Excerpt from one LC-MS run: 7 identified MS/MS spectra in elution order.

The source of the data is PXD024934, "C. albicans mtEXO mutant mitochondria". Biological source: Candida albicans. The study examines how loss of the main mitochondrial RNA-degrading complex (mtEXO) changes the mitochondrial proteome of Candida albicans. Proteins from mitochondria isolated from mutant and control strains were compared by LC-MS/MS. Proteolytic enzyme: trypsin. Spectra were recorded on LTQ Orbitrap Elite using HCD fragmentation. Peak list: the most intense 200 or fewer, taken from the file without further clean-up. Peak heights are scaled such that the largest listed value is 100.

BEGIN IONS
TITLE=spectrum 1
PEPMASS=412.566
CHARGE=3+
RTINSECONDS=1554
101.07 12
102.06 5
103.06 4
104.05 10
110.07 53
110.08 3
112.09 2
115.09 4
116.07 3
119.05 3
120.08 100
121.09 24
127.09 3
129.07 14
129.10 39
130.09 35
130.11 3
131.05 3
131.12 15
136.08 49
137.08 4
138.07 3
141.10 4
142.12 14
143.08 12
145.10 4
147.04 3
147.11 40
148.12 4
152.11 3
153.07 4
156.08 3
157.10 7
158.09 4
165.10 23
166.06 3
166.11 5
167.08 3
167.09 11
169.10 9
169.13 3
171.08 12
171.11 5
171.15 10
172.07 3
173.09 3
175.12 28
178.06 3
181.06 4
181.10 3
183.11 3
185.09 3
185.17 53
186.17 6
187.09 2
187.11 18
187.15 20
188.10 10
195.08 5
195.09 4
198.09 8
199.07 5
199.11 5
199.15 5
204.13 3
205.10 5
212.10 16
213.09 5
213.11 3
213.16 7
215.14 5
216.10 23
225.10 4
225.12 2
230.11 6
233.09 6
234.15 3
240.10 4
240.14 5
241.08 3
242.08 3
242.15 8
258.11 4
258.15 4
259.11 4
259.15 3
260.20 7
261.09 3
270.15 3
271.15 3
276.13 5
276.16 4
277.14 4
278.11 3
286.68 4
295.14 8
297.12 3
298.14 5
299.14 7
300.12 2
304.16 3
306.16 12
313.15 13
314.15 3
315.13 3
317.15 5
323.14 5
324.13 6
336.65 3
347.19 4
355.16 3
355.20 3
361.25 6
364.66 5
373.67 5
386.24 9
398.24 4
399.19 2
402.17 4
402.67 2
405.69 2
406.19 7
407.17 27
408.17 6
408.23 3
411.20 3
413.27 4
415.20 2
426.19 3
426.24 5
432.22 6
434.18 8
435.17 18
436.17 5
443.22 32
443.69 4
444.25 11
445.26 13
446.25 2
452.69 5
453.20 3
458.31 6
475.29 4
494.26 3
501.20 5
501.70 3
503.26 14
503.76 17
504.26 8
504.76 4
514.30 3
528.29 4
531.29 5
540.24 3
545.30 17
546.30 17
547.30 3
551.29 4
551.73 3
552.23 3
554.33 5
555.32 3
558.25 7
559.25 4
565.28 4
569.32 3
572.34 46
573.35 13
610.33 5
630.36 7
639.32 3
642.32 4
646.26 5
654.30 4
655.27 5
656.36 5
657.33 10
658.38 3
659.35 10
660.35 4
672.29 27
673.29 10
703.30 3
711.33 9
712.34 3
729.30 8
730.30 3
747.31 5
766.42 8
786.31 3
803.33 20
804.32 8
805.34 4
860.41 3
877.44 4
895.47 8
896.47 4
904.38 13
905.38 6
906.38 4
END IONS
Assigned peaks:
m/z 101.07: immonium Q
m/z 102.06: immonium E
m/z 110.07: immonium H
m/z 129.10: y1-H2O+
m/z 130.09: y1-NH3+
m/z 130.11: y1-H2O+ M+1
m/z 147.11: y1+
m/z 148.12: y1+ M+1
m/z 185.17: a2+
m/z 186.17: a2+ M+1
m/z 213.16: b2+
m/z 260.20: y2+
m/z 286.68: y5++
m/z 295.14: int(PNT-H2O)
m/z 297.12: int(QEG-H2O)
m/z 313.15: int(PNT)
m/z 314.15: int(PNT) M+1
m/z 315.13: int(QEG)
m/z 324.13: int(EGH)
m/z 355.20: y6++
m/z 361.25: y3+
m/z 406.19: int(GHPN)
m/z 426.24: int(PNTL)
m/z 475.29: y4+
m/z 503.26: y9-H2O++
m/z 503.76: y9-NH3++
m/z 504.26: y9-NH3++ M+1
m/z 554.33: y5-H2O+
m/z 555.32: y5-NH3+
m/z 572.34: y5+
m/z 573.35: y5+ M+1
m/z 766.42: y7+
m/z 895.47: y8+
m/z 896.47: y8+ M+1
Best match: VLQEGHPNTLK - very strong, 99%
Elemental formula: C54H90N16O17
Matched intensity: 28%
Residues the ladder does not order: V1-L2

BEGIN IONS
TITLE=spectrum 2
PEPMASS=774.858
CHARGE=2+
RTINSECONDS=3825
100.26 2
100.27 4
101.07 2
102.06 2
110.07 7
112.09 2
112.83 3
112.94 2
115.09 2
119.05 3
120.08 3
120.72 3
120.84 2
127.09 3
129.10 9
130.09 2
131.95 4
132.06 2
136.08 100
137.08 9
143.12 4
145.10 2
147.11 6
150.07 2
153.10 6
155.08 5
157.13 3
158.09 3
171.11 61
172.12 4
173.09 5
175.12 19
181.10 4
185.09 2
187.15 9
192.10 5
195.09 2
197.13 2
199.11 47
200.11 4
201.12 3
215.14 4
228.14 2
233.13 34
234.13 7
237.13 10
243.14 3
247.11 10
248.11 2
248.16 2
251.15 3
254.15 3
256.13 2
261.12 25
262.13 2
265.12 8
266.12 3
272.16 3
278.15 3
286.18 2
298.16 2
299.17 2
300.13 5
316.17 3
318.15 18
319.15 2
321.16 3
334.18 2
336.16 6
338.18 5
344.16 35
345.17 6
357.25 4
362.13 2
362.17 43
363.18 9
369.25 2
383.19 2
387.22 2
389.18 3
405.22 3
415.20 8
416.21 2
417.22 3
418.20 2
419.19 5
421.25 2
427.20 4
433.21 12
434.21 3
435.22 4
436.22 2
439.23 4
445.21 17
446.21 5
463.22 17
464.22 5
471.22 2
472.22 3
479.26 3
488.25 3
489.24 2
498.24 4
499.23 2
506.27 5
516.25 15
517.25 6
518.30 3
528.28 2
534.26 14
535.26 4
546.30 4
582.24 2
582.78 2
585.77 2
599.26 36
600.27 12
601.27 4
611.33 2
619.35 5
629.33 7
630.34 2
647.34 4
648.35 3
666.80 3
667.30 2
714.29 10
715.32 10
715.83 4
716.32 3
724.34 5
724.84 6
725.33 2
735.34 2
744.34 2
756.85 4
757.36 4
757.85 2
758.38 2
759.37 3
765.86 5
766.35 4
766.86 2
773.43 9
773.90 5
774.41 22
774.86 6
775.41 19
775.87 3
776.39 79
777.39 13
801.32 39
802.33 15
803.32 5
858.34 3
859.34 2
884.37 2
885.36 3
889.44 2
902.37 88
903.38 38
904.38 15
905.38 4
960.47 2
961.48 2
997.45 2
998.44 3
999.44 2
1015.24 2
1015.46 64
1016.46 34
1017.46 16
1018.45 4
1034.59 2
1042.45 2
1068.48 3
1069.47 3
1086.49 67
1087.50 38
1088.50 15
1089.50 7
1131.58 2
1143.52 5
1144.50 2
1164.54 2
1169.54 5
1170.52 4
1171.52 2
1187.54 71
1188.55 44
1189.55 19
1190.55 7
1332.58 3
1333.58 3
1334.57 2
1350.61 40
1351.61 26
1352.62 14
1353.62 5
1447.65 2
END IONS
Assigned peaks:
m/z 112.09: immonium R-NH3
m/z 136.08: immonium Y
m/z 137.08: immonium Y M+1
m/z 145.10: int(TA-CO)
m/z 155.08: int(TA-H2O)
m/z 158.09: y1-NH3+
m/z 171.11: a2+
m/z 172.12: a2+ M+1
m/z 173.09: int(TA)
m/z 175.12: y1+
m/z 181.10: b2-H2O+
m/z 187.15: int(LT-CO)
m/z 197.13: int(LT-H2O)
m/z 199.11: b2+
m/z 200.11: b2+ M+1
m/z 215.14: int(LT)
m/z 233.13: int(PY-CO)
m/z 234.13: int(PY-CO) M+1
m/z 237.13: int(YT-CO)
m/z 247.11: int(YT-H2O)
m/z 248.11: int(YT-H2O) M+1
m/z 261.12: int(PY)
m/z 262.13: int(PY) M+1
m/z 265.12: int(YT)
m/z 266.12: int(YT) M+1
m/z 286.18: int(TAL)
m/z 318.15: int(YTA-H2O)
m/z 319.15: int(YTA-H2O) M+1
m/z 321.16: y2-NH3+
m/z 334.18: a3+
m/z 336.16: int(YTA)
m/z 338.18: y2+
m/z 344.16: b3-H2O+
m/z 345.17: b3-H2O+ M+1
m/z 362.17: b3+
m/z 363.18: b3+ M+1
m/z 387.22: int(TALT)
m/z 433.21: int(PYTA)
m/z 434.21: int(PYTA) M+1
m/z 435.22: a4+
m/z 436.22: a4+ M+1
m/z 439.23: y3+
m/z 445.21: b4-H2O+
m/z 446.21: b4-H2O+ M+1
m/z 463.22: b4+
m/z 464.22: b4+ M+1
m/z 499.23: y8-H2O++
m/z 506.27: a5+
m/z 516.25: b5-H2O+
m/z 517.25: b5-H2O+ M+1
m/z 534.26: b5+
m/z 535.26: b5+ M+1
m/z 546.30: int(PYTAL)
m/z 582.24: y4-NH3+
m/z 599.26: y4+
m/z 600.27: y4+ M+1
m/z 601.27: y4+ M+2
m/z 619.35: a6+
m/z 629.33: b6-H2O+
m/z 630.34: b6-H2O+ M+1
m/z 647.34: b6+
m/z 648.35: b6+ M+1
m/z 666.80: y11-H2O++
m/z 667.30: y11-H2O++ M+1
m/z 714.29: y5+
m/z 715.32: y12-H2O++
m/z 715.83: y12-H2O++ M+1
m/z 716.32: y12-H2O++ M+2
m/z 724.34: y12++
m/z 724.84: y12++ M+1
m/z 765.86: parent-H2O++
m/z 774.86: parent++
m/z 801.32: y6+
m/z 802.33: y6+ M+1
m/z 902.37: y7+
m/z 903.38: y7+ M+1
m/z 904.38: y7+ M+2
m/z 905.38: y7+ M+3
m/z 997.45: y8-H2O+
m/z 998.44: y8-NH3+
m/z 999.44: y8-NH3+ M+1
m/z 1015.46: y8+
m/z 1016.46: y8+ M+1
m/z 1017.46: y8+ M+2
m/z 1068.48: y9-H2O+
m/z 1086.49: y9+
m/z 1087.50: y9+ M+1
m/z 1088.50: y9+ M+2
m/z 1089.50: y9+ M+3
m/z 1169.54: y10-H2O+
m/z 1170.52: y10-NH3+
m/z 1171.52: y10-NH3+ M+1
m/z 1187.54: y10+
m/z 1188.55: y10+ M+1
m/z 1189.55: y10+ M+2
m/z 1190.55: y10+ M+3
m/z 1333.58: y11-NH3+
m/z 1350.61: y11+
m/z 1351.61: y11+ M+1
m/z 1352.62: y11+ M+2
m/z 1353.62: y11+ M+3
Best match: TPYTALTSDC[Carbamidomethyl]TYR - very strong, 99%
Elemental formula: C66H101N17O24S
Matched intensity: 78%
Residues the ladder does not order: none

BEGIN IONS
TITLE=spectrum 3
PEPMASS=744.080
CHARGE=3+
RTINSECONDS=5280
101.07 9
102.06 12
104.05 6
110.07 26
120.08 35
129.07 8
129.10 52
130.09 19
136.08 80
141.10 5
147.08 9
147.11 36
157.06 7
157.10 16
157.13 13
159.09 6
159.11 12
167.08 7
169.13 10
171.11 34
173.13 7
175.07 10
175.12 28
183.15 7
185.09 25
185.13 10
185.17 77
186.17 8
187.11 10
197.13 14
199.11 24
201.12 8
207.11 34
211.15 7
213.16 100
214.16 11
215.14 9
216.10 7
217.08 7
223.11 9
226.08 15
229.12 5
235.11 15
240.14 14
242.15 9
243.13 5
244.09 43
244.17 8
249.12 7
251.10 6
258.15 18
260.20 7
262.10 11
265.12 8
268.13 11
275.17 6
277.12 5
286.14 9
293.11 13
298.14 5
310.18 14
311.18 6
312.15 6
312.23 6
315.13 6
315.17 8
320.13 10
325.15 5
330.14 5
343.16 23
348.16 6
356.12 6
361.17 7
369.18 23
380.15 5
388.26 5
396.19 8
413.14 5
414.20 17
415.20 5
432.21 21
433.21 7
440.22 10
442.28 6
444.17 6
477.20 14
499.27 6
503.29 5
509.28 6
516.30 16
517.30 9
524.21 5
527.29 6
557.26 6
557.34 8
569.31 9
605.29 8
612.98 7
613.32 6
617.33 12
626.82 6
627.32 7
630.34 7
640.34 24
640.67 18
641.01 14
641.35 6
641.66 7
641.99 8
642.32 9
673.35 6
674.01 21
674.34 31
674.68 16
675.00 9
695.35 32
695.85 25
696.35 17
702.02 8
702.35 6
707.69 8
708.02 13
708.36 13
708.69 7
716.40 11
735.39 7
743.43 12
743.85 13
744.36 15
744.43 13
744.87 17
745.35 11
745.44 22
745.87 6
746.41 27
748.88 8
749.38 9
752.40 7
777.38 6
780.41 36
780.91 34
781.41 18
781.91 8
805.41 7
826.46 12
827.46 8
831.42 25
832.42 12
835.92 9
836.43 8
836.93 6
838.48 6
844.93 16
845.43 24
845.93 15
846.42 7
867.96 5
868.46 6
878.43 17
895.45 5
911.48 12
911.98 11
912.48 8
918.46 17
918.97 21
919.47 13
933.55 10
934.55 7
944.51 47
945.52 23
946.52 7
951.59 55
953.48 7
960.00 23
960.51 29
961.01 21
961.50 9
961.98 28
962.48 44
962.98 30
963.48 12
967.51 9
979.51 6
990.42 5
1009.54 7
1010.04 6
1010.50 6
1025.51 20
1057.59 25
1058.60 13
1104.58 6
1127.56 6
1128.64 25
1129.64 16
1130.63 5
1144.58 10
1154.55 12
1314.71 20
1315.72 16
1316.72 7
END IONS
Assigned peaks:
m/z 101.07: immonium Q
m/z 102.06: immonium E
m/z 110.07: immonium H
m/z 129.10: y1-H2O+
m/z 130.09: y1-NH3+
m/z 136.08: immonium Y
m/z 147.08: y2-NH3++
m/z 147.11: y1+
m/z 185.17: a2+
m/z 186.17: a2+ M+1
m/z 213.16: b2+
m/z 214.16: b2+ M+1
m/z 310.18: y2+
m/z 311.18: y2+ M+1
m/z 312.23: b3+
m/z 330.14: int(PSY-H2O)
m/z 348.16: int(PSY)
m/z 380.15: int(SYE)
m/z 477.20: int(PSYE)
m/z 605.29: int(PSYEK)
m/z 640.34: y16+++
m/z 640.67: y16+++ M+1
m/z 641.01: y16+++ M+2
m/z 641.35: y16+++ M+3
m/z 702.35: int(PSYEKP)
m/z 838.48: y7+
m/z 867.96: y14++
m/z 868.46: y14++ M+1
m/z 911.48: y15++
m/z 911.98: y15++ M+1
m/z 960.00: y16++
m/z 960.51: y16++ M+1
m/z 961.01: y16++ M+2
m/z 967.51: y8+
m/z 1009.54: y17++
m/z 1010.04: y17++ M+1
m/z 1104.58: y9+
m/z 1314.71: y11+
m/z 1315.72: y11+ M+1
m/z 1316.72: y11+ M+2
Best match: VIVPSYEKPIHESLSQIYK - strong, 90%
Elemental formula: C104H164N24O30
Matched intensity: 27%
Residues the ladder does not order: V1-I2, Y6-K8, P9-I10, S13-I17
Probable second peptide in the scan: SSSVAIIDVNDLQK (2+), giving b2+ 175.07, b3+ 262.10, y2+ 275.17, b4+ 361.17, y3+ 388.26, b5+ 432.21, y5+ 617.33, y6+ 716.40, y7+ 831.42, y8+ 944.51, y9+ 1057.59, y10+ 1128.64

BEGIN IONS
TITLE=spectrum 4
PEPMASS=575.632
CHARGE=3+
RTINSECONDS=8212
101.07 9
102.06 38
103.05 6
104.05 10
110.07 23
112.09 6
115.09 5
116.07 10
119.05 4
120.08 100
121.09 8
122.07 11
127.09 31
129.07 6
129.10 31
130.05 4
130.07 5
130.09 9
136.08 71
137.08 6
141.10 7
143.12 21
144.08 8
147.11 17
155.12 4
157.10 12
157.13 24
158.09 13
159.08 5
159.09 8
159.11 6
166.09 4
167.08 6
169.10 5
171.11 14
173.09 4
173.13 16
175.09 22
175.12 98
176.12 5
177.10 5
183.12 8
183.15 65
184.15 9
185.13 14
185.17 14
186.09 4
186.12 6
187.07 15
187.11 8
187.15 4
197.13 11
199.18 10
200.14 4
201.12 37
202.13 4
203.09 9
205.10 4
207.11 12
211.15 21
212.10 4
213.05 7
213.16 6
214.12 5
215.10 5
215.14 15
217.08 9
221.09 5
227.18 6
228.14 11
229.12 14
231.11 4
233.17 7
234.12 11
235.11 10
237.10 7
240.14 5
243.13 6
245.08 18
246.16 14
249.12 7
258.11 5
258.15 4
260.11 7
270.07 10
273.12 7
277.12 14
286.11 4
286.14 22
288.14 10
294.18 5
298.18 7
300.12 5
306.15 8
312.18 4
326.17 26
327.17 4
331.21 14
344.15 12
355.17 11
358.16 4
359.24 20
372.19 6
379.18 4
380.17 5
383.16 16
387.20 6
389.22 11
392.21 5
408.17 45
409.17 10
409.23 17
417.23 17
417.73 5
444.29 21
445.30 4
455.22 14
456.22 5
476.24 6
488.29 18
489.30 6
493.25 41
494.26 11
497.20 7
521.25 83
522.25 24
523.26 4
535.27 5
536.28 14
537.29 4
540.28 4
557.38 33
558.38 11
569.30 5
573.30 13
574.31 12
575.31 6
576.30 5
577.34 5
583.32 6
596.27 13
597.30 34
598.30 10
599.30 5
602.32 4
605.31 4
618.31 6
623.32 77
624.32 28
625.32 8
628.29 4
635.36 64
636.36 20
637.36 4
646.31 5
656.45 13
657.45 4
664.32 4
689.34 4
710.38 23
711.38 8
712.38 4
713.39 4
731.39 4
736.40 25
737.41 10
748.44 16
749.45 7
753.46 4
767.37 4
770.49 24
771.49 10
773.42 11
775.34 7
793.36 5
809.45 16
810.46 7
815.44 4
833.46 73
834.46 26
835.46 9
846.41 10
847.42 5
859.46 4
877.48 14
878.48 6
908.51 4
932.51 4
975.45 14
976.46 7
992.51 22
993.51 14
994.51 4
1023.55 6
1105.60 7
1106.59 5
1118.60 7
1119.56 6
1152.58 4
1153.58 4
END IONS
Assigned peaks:
m/z 102.06: immonium E
m/z 104.05: immonium M
m/z 112.09: immonium R-NH3
m/z 120.08: immonium F
m/z 121.09: immonium F M+1
m/z 158.09: y1-NH3+
m/z 175.09: a2+
m/z 175.12: y1+
m/z 176.12: y1+ M+1
m/z 203.09: b2+
m/z 240.14: int(TVG-H2O)
m/z 258.15: int(TVG)
m/z 260.11: b3+
m/z 273.12: y2-NH3+
m/z 286.14: int(VGE)
m/z 288.14: int(GFT-H2O)
m/z 298.18: int(PIS)
m/z 306.15: int(GFT)
m/z 326.17: int(EVP)
m/z 327.17: int(EVP) M+1
m/z 372.19: y3-NH3+
m/z 389.22: y3+
m/z 417.23: y7++
m/z 417.73: y7++ M+1
m/z 536.28: y4+
m/z 537.29: y4+ M+1
m/z 605.31: y5-H2O+
m/z 623.32: y5+
m/z 624.32: y5+ M+1
m/z 625.32: y5+ M+2
m/z 646.31: b7-H2O+
m/z 664.32: b7+
m/z 736.40: y6+
m/z 737.41: y6+ M+1
m/z 793.36: b8+
m/z 815.44: y7-H2O+
m/z 833.46: y7+
m/z 834.46: y7+ M+1
m/z 835.46: y7+ M+2
m/z 1118.60: y10+
Best match: AMGFTVGEVPISFVDR - very strong, 99%
Elemental formula: C78H121N19O23S
Matched intensity: 29%
Residues the ladder does not order: A1-M2, F4-V6, V14-D15

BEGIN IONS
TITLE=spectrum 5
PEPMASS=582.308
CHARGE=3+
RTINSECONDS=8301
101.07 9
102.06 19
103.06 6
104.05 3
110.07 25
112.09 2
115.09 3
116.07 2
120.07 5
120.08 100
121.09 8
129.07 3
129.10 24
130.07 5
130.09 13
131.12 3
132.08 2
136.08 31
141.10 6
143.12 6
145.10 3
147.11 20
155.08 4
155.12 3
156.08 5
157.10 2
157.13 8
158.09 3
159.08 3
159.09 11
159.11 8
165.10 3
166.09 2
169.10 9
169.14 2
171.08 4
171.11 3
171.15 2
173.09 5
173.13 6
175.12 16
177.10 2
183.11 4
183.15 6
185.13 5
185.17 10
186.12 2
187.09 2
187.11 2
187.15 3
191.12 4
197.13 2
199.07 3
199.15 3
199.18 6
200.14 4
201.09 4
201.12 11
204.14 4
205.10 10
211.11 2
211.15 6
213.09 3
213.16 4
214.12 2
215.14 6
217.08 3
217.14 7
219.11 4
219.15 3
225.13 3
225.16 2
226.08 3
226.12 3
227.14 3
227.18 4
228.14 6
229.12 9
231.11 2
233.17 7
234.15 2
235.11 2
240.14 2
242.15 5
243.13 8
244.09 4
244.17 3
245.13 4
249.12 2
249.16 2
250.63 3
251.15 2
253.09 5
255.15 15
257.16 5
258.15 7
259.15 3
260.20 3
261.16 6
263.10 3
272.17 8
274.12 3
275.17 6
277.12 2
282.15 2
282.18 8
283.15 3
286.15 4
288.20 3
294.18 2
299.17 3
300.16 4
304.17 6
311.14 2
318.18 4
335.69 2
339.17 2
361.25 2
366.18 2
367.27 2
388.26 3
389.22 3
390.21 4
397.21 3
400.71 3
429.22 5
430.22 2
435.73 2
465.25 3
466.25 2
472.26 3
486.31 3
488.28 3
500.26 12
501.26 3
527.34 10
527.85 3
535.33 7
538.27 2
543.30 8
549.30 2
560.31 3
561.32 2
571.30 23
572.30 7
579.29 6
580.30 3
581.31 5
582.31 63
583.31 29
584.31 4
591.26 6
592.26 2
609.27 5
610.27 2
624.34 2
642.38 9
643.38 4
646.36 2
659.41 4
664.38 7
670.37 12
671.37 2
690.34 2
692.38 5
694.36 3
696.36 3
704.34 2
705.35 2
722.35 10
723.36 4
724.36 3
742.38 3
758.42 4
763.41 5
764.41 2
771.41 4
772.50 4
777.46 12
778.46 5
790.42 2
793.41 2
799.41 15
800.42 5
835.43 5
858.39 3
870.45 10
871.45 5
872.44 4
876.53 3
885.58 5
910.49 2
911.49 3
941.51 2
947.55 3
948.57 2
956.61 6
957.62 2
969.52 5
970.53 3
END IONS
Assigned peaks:
m/z 102.06: a1+
m/z 110.07: immonium H
m/z 120.08: immonium F
m/z 121.09: immonium F M+1
m/z 129.10: y1-H2O+
m/z 130.09: y1-NH3+
m/z 147.11: y1+
m/z 226.08: b2-H2O+
m/z 244.09: b2+
m/z 261.16: y2+
m/z 299.17: int(ALN)
m/z 318.18: y3+
m/z 339.17: b3-H2O+
m/z 366.18: int(IHD)
m/z 465.25: y4+
m/z 560.31: y10-NH3++
m/z 579.29: y5+
m/z 580.30: y5+ M+1
m/z 582.31: parent+++
m/z 591.26: b5-H2O+
m/z 592.26: b5-H2O+ M+1
m/z 609.27: b5+
m/z 610.27: b5+ M+1
m/z 692.38: y6+
m/z 704.34: b6-H2O+
m/z 722.35: b6+
m/z 723.36: b6+ M+1
m/z 724.36: b6+ M+2
m/z 763.41: y7+
m/z 835.43: b7+
m/z 910.49: y8+
Best match: ENIHDLIFALNFGNK - very strong, 99%
Elemental formula: C80H121N21O23
Matched intensity: 31%
Residues the ladder does not order: E1-N2, I3-D5
Probable second peptide in the scan: RGSQAAVEAVIEFLQK (3+), giving y2+ 275.17, y3+ 388.26, b4+ 429.22, b5+ 500.26, y4+ 535.33, b6+ 571.30, b7+ 670.37, y6+ 777.46, b8+ 799.41, b9+ 870.45, y7+ 876.53, b10+ 969.52

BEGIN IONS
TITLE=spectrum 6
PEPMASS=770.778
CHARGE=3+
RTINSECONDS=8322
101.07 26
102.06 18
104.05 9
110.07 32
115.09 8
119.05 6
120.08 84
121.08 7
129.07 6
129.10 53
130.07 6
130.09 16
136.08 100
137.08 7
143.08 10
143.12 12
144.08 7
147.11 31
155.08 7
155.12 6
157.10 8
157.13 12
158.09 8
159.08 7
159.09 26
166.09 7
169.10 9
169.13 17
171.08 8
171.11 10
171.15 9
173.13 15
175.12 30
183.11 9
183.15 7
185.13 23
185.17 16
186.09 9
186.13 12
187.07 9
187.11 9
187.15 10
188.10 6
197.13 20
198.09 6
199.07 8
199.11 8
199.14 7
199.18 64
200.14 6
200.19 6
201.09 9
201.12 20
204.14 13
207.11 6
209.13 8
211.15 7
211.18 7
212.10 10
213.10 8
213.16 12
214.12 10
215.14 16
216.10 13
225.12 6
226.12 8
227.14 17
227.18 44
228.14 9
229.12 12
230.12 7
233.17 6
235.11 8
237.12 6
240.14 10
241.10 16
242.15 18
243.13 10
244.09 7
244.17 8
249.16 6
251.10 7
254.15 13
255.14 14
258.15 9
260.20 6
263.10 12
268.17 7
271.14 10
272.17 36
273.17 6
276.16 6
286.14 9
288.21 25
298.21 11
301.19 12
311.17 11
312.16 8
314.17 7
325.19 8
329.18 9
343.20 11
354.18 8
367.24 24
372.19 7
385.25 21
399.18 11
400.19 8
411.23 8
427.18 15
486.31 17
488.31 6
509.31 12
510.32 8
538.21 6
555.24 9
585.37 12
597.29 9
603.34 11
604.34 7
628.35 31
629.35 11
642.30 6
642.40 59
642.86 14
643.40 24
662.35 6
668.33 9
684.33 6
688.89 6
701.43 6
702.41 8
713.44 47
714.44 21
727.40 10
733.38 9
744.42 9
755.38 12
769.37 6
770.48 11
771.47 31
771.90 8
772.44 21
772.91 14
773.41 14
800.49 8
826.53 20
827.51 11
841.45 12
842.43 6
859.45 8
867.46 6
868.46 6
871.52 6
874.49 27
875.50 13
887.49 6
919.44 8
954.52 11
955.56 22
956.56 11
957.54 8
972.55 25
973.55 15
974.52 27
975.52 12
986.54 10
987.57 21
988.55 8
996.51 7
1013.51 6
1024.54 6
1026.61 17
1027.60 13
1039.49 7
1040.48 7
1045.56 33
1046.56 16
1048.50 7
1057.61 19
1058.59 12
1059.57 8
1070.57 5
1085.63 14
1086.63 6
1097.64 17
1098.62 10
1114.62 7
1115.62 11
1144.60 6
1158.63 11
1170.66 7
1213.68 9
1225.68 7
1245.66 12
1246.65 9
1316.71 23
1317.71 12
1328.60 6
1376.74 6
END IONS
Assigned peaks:
m/z 101.07: immonium Q
m/z 102.06: immonium E
m/z 158.09: y1-NH3+
m/z 175.12: y1+
m/z 198.09: int(AGS-H2O)
m/z 211.15: b2-NH3+
m/z 216.10: int(AGS)
m/z 228.14: int(AGV)
m/z 240.14: int(GVT-H2O)
m/z 242.15: int(LAG)
m/z 255.14: y2-NH3+
m/z 258.15: int(GVT)
m/z 271.14: int(QAA)
m/z 272.17: y2+
m/z 273.17: y2+ M+1
m/z 314.17: int(IEA)
m/z 329.18: int(AGVT)
m/z 343.20: b7++
m/z 385.25: y3+
m/z 400.19: int(QAAE)
m/z 486.31: y4+
m/z 585.37: y5+
m/z 642.40: y6+
m/z 642.86: b13++
m/z 643.40: y6+ M+1
m/z 713.44: y7+
m/z 714.44: y7+ M+1
m/z 755.38: b8-NH3+
m/z 772.44: b8+
m/z 826.53: y8+
m/z 841.45: b9-H2O+
m/z 842.43: b9-NH3+
m/z 859.45: b9+
m/z 954.52: b10-H2O+
m/z 955.56: y9+
m/z 956.56: y9+ M+1
m/z 972.55: b10+
m/z 973.55: b10+ M+1
m/z 1026.61: y10+
m/z 1085.63: b11+
m/z 1086.63: b11+ M+1
m/z 1097.64: y11+
m/z 1213.68: b12+
m/z 1225.68: y12+
Best match: KVSIEAGSSIIQAAELAGVTIPR - very strong, 99%
Elemental formula: C101H176N28O33
Matched intensity: 26%
Residues the ladder does not order: K1-G7

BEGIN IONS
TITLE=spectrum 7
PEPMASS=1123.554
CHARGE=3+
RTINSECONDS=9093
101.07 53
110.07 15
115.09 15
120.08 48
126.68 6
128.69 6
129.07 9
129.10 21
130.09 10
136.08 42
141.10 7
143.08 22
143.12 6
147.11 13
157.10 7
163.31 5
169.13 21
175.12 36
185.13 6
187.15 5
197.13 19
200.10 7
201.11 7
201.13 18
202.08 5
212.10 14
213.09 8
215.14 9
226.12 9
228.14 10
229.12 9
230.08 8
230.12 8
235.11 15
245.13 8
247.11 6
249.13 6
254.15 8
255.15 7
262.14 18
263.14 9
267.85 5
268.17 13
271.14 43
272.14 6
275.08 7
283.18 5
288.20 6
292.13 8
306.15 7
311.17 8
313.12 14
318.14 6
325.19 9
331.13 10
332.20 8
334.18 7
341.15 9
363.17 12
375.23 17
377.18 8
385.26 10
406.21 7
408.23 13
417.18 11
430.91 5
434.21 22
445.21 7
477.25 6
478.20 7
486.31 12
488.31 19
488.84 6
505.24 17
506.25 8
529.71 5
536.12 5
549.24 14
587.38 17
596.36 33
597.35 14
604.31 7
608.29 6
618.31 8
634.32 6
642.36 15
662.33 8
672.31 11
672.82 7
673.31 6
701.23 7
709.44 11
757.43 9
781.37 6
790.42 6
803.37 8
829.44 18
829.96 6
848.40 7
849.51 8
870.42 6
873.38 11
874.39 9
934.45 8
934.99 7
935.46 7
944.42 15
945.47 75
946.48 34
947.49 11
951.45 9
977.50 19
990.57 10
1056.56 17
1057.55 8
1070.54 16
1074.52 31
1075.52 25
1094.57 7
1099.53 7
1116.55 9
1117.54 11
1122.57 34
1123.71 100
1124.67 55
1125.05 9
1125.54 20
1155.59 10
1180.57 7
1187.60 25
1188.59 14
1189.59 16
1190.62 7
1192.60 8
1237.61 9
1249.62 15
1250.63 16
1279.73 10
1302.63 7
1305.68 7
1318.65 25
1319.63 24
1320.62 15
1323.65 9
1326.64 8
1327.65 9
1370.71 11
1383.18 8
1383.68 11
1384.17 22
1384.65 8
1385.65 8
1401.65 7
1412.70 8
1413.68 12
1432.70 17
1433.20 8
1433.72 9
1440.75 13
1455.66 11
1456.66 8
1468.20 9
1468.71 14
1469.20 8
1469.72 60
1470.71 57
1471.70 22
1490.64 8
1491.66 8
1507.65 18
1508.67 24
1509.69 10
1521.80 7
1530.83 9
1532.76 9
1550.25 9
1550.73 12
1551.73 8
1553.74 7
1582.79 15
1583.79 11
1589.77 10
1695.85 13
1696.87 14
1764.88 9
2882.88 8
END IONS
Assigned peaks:
m/z 101.07: immonium Q
m/z 110.07: immonium H
m/z 115.09: a2+
m/z 120.08: immonium F
m/z 129.10: y1-H2O+
m/z 130.09: y1-NH3+
m/z 136.08: immonium Y
m/z 143.08: b2+
m/z 147.11: y1+
m/z 262.14: y2+
m/z 271.14: b3+
m/z 272.14: b3+ M+1
m/z 334.18: int(YAV)
m/z 341.15: int(ENP)
m/z 363.17: int(AQY)
m/z 375.23: y3+
m/z 377.18: int(FTQ)
m/z 406.21: a4+
m/z 417.18: b4-NH3+
m/z 434.21: b4+
m/z 488.31: y4+
m/z 505.24: b5+
m/z 506.25: b5+ M+1
m/z 587.38: y5+
m/z 604.31: b6+
m/z 803.37: b14++
m/z 849.51: y7+
m/z 1117.54: parent-H2O+++
m/z 1189.59: y20++
m/z 1237.61: y21-NH3++
m/z 1383.18: y23++
m/z 1383.68: y23++ M+1
m/z 1384.17: y23++ M+2
m/z 1432.70: y24++
m/z 1433.20: y24++ M+1
Best match: AAQYAVNC[Carbamidomethyl]LFTQTHENPMSNEIYVVILDK - strong, 90%
Elemental formula: C149H230N38O47S2
Matched intensity: 23%
Residues the ladder does not order: N7-L9, F10-H14, E15-I22, Y23-V24